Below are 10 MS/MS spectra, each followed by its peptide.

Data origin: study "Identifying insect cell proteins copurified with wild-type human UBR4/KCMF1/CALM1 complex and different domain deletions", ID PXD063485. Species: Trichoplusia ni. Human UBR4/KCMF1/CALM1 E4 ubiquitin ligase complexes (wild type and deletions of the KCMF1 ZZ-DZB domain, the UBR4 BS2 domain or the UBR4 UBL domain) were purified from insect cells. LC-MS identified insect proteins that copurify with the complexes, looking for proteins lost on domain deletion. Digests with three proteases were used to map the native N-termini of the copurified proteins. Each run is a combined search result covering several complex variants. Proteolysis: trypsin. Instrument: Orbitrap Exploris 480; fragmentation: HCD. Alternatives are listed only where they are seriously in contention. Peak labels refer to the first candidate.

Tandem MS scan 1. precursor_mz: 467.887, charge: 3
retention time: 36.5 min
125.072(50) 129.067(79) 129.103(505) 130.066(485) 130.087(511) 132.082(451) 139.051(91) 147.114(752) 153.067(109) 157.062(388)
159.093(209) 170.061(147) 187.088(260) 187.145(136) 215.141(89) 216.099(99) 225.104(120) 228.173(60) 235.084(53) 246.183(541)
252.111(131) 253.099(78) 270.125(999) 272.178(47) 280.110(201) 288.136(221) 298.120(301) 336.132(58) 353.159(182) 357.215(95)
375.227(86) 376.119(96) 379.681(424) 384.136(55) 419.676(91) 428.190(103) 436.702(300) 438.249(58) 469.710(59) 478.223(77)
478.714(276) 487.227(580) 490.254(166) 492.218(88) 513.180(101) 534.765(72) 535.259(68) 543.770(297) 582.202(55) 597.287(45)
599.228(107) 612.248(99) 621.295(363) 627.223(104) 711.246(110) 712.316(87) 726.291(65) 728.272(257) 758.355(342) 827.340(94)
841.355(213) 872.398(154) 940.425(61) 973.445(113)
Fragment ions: 147.114 = y(1) | 487.227 = y(8) 2+ | 246.183 = y(2) | 130.087 = y(1)-NH3 | 129.103 = y(1)-H2O | 379.681 = y(6) 2+ | 621.295 = y(5) | 758.355 = y(6) | 298.120 = b(2)-H2O | 436.702 = y(7) 2+ | 543.770 = y(9) 2+ | 478.714 = y(8)-NH3 2+ | 288.136 = a(2) | 159.093 = imm(W) | 353.159 = internal TNH | 490.254 = y(4) | 872.398 = y(7) | 187.145 = internal LT-CO | 252.111 = internal NH | 973.445 = y(8) | 428.190 = y(7)-NH3 2+ | 513.180 = internal HMDE | 216.099 = internal TN | 376.119 = internal MDE | 357.215 = y(3)-H2O | 215.141 = internal LT | 375.227 = y(3) | 478.223 = y(8)-H2O 2+ | 534.765 = y(9)-H2O 2+ | 535.259 = y(9)-NH3 2+ | 228.173 = y(2)-H2O | 384.136 = internal HMD
Best candidate: EWLTNHMDEVK
Confidence in the match: very high, 99%
Molecular formula: C61H92N16O20S | Explained intensity: 59% | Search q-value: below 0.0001

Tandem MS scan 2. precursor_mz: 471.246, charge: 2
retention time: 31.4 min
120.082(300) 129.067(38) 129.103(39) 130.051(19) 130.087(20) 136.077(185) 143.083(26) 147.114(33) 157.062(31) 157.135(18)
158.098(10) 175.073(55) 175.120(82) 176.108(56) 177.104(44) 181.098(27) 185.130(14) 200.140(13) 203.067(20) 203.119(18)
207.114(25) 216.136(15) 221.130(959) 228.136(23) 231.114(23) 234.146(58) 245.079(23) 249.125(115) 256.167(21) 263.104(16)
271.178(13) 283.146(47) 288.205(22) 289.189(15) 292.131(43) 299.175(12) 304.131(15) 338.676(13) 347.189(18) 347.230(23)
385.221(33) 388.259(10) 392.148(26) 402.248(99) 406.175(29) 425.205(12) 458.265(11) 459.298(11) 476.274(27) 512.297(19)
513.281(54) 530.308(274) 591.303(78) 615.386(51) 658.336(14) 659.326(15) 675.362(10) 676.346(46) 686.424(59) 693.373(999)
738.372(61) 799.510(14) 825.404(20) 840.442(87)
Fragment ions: 693.373 = y(5) | 221.130 = a(2) | 120.082 = imm(F) | 530.308 = y(4) | 136.077 = imm(Y) | 249.125 = b(2) | 402.248 = y(3) | 840.442 = y(6) | 175.120 = y(1) | 513.281 = y(4)-NH3 | 676.346 = y(5)-NH3 | 292.131 = internal YQ | 385.221 = y(3)-NH3 | 406.175 = internal YQN | 231.114 = b(2)-H2O | 228.136 = internal NL | 288.205 = y(2) | 512.297 = y(4)-H2O | 347.189 = y(5) 2+ | 271.178 = y(2)-NH3 | 338.676 = y(5)-NH3 2+ | 200.140 = internal NL-CO
Best candidate: TFYQNLR
Confidence in the match: very high, 99%
Molecular formula: C43H64N12O12 | Explained intensity: 75% | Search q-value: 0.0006

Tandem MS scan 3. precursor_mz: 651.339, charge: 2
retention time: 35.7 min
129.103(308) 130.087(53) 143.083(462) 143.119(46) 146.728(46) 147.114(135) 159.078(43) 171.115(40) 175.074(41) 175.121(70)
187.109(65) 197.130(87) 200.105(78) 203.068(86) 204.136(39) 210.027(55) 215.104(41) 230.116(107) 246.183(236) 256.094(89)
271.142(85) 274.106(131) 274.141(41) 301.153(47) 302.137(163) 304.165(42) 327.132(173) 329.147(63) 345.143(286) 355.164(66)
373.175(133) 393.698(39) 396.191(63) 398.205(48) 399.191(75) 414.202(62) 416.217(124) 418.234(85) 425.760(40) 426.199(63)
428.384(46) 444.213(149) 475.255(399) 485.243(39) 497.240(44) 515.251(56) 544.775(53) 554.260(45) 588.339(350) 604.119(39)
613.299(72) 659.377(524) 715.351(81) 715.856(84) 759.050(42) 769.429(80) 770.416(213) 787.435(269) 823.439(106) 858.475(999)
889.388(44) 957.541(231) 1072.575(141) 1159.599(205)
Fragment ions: 858.475 = y(9) | 659.377 = y(7) | 143.083 = b(2) | 475.255 = y(5) | 588.339 = y(6) | 129.103 = y(1)-H2O | 345.143 = b(4) | 787.435 = y(8) | 246.183 = y(2) | 957.541 = y(10) | 770.416 = y(8)-NH3 | 1159.599 = y(12) | 327.132 = b(4)-H2O | 302.137 = internal SDV | 444.213 = b(5) | 1072.575 = y(11) | 147.114 = y(1) | 373.175 = internal ASDV | 274.106 = internal ASD | 416.217 = a(5) | 230.116 = b(3) | 256.094 = internal ASD-H2O | 203.068 = internal SD | 271.142 = internal AQA | 418.234 = y(4) | 769.429 = y(8)-H2O | 200.105 = internal AQ | 187.109 = internal DV-CO | 329.147 = internal GGDV | 426.199 = b(5)-H2O | 414.202 = internal DVAQ | 515.251 = b(6) | 130.087 = y(1)-NH3 | 143.119 = internal VA-CO | 497.240 = b(6)-H2O | 159.078 = internal AS | 215.104 = internal DV | 175.074 = internal SD-CO | 171.115 = internal VA
Best candidate: AASDVAQALGGDVK
Confidence in the match: very high, 99%
Molecular formula: C54H92N16O21 | Explained intensity: 83% | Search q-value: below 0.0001

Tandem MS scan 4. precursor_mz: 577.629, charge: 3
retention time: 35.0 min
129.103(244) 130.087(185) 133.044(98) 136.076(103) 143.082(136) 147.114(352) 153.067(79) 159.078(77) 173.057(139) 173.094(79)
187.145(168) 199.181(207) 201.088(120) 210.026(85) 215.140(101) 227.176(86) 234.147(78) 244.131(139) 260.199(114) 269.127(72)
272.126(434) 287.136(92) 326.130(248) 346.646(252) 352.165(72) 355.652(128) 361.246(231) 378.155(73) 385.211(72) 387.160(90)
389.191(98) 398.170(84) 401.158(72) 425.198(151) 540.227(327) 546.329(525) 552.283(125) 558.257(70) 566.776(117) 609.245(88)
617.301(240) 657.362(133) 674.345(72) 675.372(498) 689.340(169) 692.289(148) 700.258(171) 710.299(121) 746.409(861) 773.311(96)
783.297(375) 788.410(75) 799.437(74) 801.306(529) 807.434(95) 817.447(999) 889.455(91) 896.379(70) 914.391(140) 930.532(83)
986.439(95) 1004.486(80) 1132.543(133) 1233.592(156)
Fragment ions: 272.126 = b(3) | 147.114 = y(1) | 129.103 = y(1)-H2O | 617.301 = y(11) 2+ | 130.087 = y(1)-NH3 | 689.340 = y(5) | 1233.592 = y(11) | 244.131 = a(3) | 173.057 = b(2) | 1132.543 = y(10) | 552.283 = y(4) | 566.776 = y(10) 2+ | 136.076 = imm(Y) | 889.455 = y(7) | 1004.486 = y(8) | 788.410 = y(6) | 385.211 = b(4)
Best candidate: DGVILTGADTVHNYQK
Confidence in the match: very high, 99%
Molecular formula: C75H119N21O26 | Explained intensity: 25% | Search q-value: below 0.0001

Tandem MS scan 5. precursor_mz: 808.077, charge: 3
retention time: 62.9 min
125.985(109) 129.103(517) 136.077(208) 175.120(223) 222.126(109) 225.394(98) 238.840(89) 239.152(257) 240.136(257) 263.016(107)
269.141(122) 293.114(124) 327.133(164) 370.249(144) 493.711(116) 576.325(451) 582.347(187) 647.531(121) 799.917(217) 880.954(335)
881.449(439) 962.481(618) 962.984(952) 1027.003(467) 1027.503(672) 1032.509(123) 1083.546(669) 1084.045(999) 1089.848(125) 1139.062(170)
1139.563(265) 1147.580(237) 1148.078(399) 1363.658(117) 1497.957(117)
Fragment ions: 1084.045 = y(17) 2+ 13C | 962.984 = y(15) 2+ 13C | 1027.503 = y(16) 2+ 13C | 1083.546 = y(17) 2+ | 962.481 = y(15) 2+ | 1027.003 = y(16) 2+ | 576.325 = y(9) 2+ | 881.449 = y(14) 2+ 13C | 1148.078 = y(18) 2+ 13C | 880.954 = y(14) 2+ | 1139.563 = y(18)-NH3 2+ 13C | 239.152 = b(2)-H2O | 240.136 = b(2)-NH3 | 1147.580 = y(18) 2+ | 175.120 = y(1) | 136.077 = imm(Y) | 582.347 = y(4) | 1139.062 = y(18)-NH3 2+ | 327.133 = internal PDN | 370.249 = b(3) | 293.114 = internal EY
Best candidate: KQIEYYFSPDNLARDFFLR
Confidence in the match: high, 90%
Molecular formula: C114H164N28O31 | Explained intensity: 80% | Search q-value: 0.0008

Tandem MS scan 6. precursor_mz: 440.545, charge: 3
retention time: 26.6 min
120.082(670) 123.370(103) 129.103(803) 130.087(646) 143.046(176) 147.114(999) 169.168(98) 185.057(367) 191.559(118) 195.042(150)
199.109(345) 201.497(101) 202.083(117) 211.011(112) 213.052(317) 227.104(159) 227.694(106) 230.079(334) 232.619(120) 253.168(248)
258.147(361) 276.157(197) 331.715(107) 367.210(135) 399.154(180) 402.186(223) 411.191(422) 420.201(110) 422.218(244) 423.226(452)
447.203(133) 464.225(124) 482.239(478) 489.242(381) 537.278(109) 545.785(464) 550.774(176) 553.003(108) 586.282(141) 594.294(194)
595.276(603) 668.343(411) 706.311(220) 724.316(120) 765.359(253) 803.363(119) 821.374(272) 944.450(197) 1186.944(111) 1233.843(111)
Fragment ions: 147.114 = y(1) | 129.103 = y(1)-H2O | 120.082 = imm(F) | 130.087 = y(1)-NH3 | 595.276 = y(5) | 482.239 = b(4)-NH3 | 545.785 = y(9) 2+ | 423.226 = y(3) | 411.191 = y(7) 2+ | 489.242 = y(8) 2+ | 258.147 = y(2)-H2O | 199.109 = internal PE-CO | 230.079 = b(2) | 213.052 = b(2)-NH3 | 821.374 = y(7) | 765.359 = b(7)-NH3 | 402.186 = y(7)-H2O 2+ | 706.311 = y(6)-H2O | 276.157 = y(2) | 594.294 = y(10)-NH3 2+ | 399.154 = internal PEGD | 227.104 = internal PE | 724.316 = y(6) | 803.363 = y(7)-H2O | 202.083 = a(2)
Best candidate: DNLRPEGDFEK
Confidence in the match: very high, 99%
Molecular formula: C56H86N16O21 | Explained intensity: 70% | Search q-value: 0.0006

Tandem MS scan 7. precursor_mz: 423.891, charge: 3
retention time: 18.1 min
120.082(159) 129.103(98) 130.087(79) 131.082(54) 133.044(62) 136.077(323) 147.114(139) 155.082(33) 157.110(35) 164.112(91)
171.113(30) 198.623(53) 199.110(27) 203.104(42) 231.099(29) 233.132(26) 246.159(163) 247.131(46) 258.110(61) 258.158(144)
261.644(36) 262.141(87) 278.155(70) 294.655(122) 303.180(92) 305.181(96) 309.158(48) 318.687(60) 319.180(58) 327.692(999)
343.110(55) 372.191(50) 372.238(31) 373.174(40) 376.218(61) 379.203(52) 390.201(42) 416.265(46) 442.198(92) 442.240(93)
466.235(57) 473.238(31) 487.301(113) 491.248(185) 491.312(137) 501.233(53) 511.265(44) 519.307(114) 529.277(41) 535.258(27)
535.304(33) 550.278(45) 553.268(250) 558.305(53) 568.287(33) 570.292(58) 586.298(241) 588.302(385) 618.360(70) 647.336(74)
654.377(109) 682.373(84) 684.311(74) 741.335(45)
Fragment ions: 588.302 = y(5) | 136.077 = imm(Y) | 491.248 = y(4) | 120.082 = imm(F) | 147.114 = y(1) | 491.312 = a(4) | 294.655 = y(5) 2+ | 519.307 = b(4) | 654.377 = a(5) | 129.103 = y(1)-H2O | 442.198 = internal PTQD | 262.141 = y(2) | 682.373 = b(5) | 130.087 = y(1)-NH3 | 570.292 = y(5)-H2O | 372.191 = y(3)-H2O | 390.201 = y(3) | 373.174 = y(3)-NH3 | 372.238 = b(3) | 473.238 = y(4)-H2O
Best candidate: RKSFYPTQDK
Confidence in the match: very high, 99%
Molecular formula: C57H88N16O17 | Explained intensity: 38% | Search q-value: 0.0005

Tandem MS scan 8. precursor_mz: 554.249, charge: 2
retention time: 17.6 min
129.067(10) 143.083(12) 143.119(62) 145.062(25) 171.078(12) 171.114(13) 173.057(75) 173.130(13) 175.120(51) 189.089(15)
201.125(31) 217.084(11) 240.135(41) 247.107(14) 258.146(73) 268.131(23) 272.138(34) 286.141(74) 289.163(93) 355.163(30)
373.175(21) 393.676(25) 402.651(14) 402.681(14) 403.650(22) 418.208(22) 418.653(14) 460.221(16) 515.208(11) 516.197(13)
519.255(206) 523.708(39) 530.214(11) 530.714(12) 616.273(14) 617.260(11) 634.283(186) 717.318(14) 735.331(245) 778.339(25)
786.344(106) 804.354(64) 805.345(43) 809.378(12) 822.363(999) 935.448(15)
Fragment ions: 822.363 = y(7) | 735.331 = y(6) | 519.255 = y(4) | 634.283 = y(5) | 289.163 = y(2) | 173.057 = b(2) | 286.141 = b(3) | 258.146 = a(3) | 804.354 = y(7)-H2O | 143.119 = internal GI-CO | 175.120 = y(1) | 272.138 = y(2)-NH3 | 201.125 = internal IS | 355.163 = b(4)-H2O | 145.062 = a(2) | 268.131 = b(3)-H2O | 418.208 = y(3) | 373.175 = b(4) | 189.089 = internal ST | 935.448 = y(8) | 717.318 = y(6)-H2O | 402.681 = y(7)-H2O 2+ | 616.273 = y(5)-H2O | 173.130 = internal IS-CO | 171.114 = internal GI | 171.078 = internal ST-H2O | 617.260 = y(5)-NH3 | 217.084 = internal TD
Best candidate: DGISTDTENR
Confidence in the match: very high, 99%
Molecular formula: C42H70N14O21 | Explained intensity: 85% | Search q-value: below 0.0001

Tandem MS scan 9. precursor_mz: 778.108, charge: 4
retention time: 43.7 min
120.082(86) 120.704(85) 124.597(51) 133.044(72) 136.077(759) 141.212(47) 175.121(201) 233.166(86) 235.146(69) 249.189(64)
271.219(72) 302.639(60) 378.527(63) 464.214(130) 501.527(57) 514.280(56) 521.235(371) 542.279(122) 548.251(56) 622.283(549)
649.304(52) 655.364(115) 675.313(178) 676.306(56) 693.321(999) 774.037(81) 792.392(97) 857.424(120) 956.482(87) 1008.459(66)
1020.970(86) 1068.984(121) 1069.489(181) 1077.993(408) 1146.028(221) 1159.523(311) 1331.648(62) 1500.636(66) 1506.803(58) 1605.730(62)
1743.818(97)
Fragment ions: 693.321 = y(7) | 136.077 = imm(Y) | 622.283 = y(6) | 1077.993 = b(19) 2+ | 521.235 = y(5) | 1159.523 = b(20) 2+ | 175.121 = y(1) | 1069.489 = y(10) | 675.313 = y(7)-H2O | 464.214 = y(4) | 542.279 = b(5) | 1068.984 = b(19)-H2O 2+ | 857.424 = b(8) | 655.364 = b(6) | 792.392 = y(8) | 956.482 = b(9) | 1020.970 = b(18) 2+ | 233.166 = a(2) | 120.082 = imm(F) | 133.044 = imm(C(cam)) | 1605.730 = b(14) | 302.639 = y(6)-H2O 2+ | 514.280 = a(5) | 676.306 = y(7)-NH3
Best candidate: IFSGHLSDVDC[Carbamidomethyl]VQFHPNSNYVATGSSDR
Confidence in the match: high, 90%
Molecular formula: C133H197N39O46S | Explained intensity: 81% | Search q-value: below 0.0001

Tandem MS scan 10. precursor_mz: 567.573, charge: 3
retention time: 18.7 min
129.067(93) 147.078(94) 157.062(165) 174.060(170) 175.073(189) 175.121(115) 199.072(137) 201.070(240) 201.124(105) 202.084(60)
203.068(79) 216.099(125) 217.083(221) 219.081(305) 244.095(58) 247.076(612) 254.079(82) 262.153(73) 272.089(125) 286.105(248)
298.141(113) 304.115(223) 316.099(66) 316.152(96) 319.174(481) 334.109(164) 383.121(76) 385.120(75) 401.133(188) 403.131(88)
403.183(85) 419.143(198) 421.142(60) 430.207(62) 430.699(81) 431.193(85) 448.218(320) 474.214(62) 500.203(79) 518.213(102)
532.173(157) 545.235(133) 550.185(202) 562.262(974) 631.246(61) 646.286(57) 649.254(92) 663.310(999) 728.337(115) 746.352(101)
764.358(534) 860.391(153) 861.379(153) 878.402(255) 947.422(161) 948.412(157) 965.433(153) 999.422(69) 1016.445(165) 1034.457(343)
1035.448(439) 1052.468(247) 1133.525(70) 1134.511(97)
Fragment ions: 663.310 = y(6) | 562.262 = y(5) | 247.076 = b(2) | 764.358 = y(7) | 319.174 = y(3) | 1035.448 = y(10)-NH3 | 1034.457 = y(10)-H2O | 448.218 = y(4) | 219.081 = a(2) | 878.402 = y(8) | 286.105 = internal SSE-H2O | 1052.468 = y(10) | 304.115 = internal SSE | 217.083 = internal SE | 550.185 = b(5) | 419.143 = internal DSSE | 175.073 = internal SS | 157.062 = internal SS-H2O | 334.109 = b(3) | 947.422 = y(9)-H2O | 948.412 = y(9)-NH3 | 532.173 = b(5)-H2O | 965.433 = y(9) | 861.379 = y(8)-NH3 | 860.391 = y(8)-H2O | 199.072 = internal SE-H2O | 545.235 = y(5)-NH3 | 216.099 = y(4)-NH3 2+ | 175.121 = y(1) | 298.141 = internal SEV-H2O | 746.352 = y(7)-H2O | 1134.511 = y(11)-NH3 | 316.152 = internal SEV | 147.078 = internal SS-CO | 649.254 = b(6) | 403.131 = b(4)-H2O | 431.193 = y(4)-NH3 | 403.183 = internal SSEV | 430.699 = y(8)-H2O 2+ | 203.068 = internal DS | 262.153 = y(2) | 1133.525 = y(11)-H2O | 316.099 = b(3)-H2O | 474.214 = y(9)-H2O 2+ | 430.207 = y(4)-H2O | 631.246 = b(6)-H2O | 202.084 = internal SN | 421.142 = b(4) | 244.095 = internal NE | 646.286 = y(6)-NH3
Best candidate: MDSSEVSSNTTNEGSR
Confidence in the match: very high, 99%
Molecular formula: C63H105N21O32S | Explained intensity: 86% | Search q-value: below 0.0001